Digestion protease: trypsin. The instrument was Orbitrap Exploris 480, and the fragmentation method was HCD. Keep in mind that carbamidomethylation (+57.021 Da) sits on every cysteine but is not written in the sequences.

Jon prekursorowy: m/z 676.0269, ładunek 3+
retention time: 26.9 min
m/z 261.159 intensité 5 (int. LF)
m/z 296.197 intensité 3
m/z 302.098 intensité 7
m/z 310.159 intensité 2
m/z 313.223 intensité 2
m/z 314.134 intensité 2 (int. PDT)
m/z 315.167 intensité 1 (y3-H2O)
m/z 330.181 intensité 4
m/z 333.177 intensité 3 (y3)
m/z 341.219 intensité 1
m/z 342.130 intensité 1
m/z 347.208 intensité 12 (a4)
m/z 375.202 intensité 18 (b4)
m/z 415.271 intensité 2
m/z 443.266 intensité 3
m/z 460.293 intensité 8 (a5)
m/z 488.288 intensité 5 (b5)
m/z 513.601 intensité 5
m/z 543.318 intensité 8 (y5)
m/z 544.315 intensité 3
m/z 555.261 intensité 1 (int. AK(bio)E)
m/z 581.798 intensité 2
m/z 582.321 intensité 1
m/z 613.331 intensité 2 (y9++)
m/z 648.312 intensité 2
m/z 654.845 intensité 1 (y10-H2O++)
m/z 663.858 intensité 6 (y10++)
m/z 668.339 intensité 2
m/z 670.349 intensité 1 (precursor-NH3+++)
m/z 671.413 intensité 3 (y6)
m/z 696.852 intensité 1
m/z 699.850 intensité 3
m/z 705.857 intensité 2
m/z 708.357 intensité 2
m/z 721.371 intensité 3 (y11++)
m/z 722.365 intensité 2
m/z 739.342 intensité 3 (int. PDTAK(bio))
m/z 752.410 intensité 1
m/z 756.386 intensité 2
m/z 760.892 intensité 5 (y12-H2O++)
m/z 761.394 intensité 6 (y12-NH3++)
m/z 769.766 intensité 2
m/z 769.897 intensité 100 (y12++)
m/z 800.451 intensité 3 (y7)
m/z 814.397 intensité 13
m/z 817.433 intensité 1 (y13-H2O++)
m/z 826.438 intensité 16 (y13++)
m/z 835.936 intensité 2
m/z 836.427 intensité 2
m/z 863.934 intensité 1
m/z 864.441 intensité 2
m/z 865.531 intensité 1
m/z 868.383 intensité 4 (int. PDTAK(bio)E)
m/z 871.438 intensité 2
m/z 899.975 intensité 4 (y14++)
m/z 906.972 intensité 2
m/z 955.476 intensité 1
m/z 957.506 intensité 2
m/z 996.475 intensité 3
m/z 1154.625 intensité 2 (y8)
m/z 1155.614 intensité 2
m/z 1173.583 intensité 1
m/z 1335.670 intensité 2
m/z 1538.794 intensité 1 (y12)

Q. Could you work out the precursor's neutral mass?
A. M = (m/z − 1.00728) × 3 = 2025.059 Da.

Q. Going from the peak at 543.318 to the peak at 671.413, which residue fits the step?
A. The interval measures 128.095 and matches lysine (K), residue mass 128.095.

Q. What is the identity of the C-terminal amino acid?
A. That is lysine (K).

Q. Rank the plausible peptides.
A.
- GGLFIPDTAK(bio)EKPLEGK 90%

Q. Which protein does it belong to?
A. Co-chaperonin GroES (groES, Q1D2S2), residues 23 to 39.

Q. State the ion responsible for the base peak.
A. At m/z 769.897: y12++, corresponding to the last 12 residues (PDTAKEKPLEGK), charge 2+.

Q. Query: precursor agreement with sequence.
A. The calculated m/z comes out at 676.0274, for an error of -0.8 ppm.